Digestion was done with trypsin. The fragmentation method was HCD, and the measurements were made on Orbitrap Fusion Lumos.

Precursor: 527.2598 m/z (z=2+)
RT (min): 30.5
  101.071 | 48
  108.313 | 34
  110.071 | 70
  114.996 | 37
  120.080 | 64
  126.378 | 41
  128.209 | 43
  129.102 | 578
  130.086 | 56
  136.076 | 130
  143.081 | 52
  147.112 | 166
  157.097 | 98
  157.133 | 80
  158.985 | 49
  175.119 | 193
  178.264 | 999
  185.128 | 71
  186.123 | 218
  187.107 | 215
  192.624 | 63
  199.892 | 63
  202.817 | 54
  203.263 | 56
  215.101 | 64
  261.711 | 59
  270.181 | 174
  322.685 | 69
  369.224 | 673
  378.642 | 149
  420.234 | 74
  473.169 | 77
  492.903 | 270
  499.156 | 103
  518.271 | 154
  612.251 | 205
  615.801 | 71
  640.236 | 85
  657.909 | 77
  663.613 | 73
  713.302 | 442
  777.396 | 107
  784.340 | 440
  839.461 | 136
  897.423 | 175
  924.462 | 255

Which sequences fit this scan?
GVLATC(cam)YNR (0.99)

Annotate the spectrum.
{"175.119": "y1", "612.251": "y4", "713.302": "y5", "784.340": "y6", "897.423": "y7", "157.097": "b2", "270.181": "b3", "129.102": "a2", "136.076": "imm Y"}

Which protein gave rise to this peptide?
EARP and GARP complex-interacting protein 1 (EIPR1, A0A2I3M1R5, Papio anubis), residues 78 to 86.

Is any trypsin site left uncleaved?
No.